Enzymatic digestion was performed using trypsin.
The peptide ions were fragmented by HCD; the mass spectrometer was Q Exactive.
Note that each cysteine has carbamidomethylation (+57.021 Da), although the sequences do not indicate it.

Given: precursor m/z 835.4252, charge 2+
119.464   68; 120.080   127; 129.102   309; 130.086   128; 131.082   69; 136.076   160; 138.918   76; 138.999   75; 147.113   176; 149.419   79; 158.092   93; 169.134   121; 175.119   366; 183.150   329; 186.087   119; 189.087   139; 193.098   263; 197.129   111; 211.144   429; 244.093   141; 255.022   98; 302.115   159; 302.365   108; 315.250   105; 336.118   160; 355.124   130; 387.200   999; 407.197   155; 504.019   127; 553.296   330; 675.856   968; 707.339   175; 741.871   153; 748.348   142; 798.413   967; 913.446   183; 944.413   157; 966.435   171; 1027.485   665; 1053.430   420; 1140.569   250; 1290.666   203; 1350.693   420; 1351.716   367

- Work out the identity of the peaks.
    175.119 y1 +R
  387.200 y3 +PD
  798.413 y7
  913.446 y8 +D
  1027.485 y9 +N
  1140.569 y10 +L
  1350.693 y12 +PL
  675.856 y12^2
  189.087 b2 +TS
  158.092 y1-17
  302.115 b3-18
  169.134 internal VP-28
  183.150 internal PL-28
  197.129 internal VP
  211.144 internal PL
  553.296 internal PLLND

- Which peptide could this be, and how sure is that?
  TSMPLLNDPQSVPDR
Confidence: confident